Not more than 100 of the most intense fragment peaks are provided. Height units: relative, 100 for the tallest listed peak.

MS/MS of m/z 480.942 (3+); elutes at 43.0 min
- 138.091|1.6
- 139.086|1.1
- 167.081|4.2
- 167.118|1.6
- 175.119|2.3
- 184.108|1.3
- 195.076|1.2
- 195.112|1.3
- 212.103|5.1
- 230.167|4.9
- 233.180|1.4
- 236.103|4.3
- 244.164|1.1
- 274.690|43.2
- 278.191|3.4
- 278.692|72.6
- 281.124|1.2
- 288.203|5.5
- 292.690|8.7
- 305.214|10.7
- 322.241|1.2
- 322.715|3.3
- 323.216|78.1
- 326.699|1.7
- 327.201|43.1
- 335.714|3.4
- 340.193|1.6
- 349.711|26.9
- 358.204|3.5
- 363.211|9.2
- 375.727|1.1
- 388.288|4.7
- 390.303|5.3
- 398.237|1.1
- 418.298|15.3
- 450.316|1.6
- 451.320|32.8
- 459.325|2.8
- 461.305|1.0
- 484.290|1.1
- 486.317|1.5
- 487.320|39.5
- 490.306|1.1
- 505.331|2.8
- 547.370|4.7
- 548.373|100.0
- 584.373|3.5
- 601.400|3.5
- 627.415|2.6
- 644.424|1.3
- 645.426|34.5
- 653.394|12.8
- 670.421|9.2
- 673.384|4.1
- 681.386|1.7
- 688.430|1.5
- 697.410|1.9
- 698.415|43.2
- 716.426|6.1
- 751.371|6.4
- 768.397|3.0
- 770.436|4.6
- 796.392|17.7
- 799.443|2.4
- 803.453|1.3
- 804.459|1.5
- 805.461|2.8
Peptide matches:
1. (+304.21)-LS(+79.97)PNPPK(+304.21) [confident]
Mods: a TMTpro tag on the N-terminus, phosphorylation on S2 and a TMTpro tag on K7
Theoretical neutral mass: 1439.8035 Da
Matched intensity: 60%
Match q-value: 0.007
Protein match: SWI/SNF-related matrix-associated actin-dependent regulator of chromatin subfamily A member 2 (SMARCA2, P51531)
Position in protein: 1376-1382
Species: Homo sapiens
Measured neutral mass: 1439.804 Da
Stretches of unproven order: S2-N4
Fragment ions: 451.320: y1 +K(+304.21), 548.373: y2 +P, 274.690: y2(2+), 645.426: y3 +P, 323.216: y3(2+), 418.298: b1 +(+304.21)-L, 796.392: b4 +S(+79.97)PN, 627.415: y3-18, 487.320: b2-98, 584.373: b3-98, 698.415: b4-98, 390.303: a1, 768.397: a4, 167.118: internal PP-28, 184.108: internal PN-28, 195.112: internal PP, 212.103: internal PN, 305.214: cleaved tag

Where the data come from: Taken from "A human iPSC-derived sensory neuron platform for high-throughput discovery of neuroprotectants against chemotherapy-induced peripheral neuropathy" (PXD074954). The origin of the sample is Homo sapiens. Experimental condition: run type: fraction series; extract: Fe-NTA phosphopeptide enrichment; fraction: 3. Cleavage enzyme: trypsin. The instrument was Orbitrap Ascend, and the fragmentation method was HCD.